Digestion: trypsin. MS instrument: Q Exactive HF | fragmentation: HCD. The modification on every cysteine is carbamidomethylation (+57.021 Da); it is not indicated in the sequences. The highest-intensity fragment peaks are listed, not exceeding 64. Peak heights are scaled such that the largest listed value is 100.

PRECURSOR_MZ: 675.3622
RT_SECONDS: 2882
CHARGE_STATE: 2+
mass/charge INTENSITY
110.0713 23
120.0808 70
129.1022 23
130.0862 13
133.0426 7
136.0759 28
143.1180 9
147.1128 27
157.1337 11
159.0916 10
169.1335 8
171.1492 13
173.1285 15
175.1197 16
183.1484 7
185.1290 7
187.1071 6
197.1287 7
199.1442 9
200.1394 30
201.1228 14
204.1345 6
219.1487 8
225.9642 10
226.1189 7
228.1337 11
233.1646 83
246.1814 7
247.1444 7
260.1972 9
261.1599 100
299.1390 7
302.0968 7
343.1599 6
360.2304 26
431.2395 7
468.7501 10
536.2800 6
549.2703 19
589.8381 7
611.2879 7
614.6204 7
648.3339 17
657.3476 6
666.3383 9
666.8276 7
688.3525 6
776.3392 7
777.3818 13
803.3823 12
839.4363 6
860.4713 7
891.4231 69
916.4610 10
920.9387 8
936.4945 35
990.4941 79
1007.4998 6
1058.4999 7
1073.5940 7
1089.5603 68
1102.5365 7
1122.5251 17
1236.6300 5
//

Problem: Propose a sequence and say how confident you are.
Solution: LFVVNEVCEIK (prob. 99%)

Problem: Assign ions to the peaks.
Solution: 261.16 b_2; 233.16 a_2; 990.49 y_8; 120.08 imm F; 891.42 y_7; 1089.56 y_9; 147.11 y_1; 360.23 b_3; 129.10 y_1-18; 549.27 y_4; 648.33 y_5; 171.15 internal VV-28; 777.38 y_6; 130.09 y_1-17; 199.14 internal VV; 260.20 y_2; 219.15 internal FV-28; 247.14 internal FV; 133.04 imm C(cam); 343.16 internal VNE; 536.28 y_9-18^2+; 1236.63 y_10

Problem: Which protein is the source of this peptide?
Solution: Ribosome biogenesis protein BRX1 homolog (bxdc2, A0A8D3E6J8), residues 97 to 107; the same sequence is also encoded elsewhere (other genes: 1).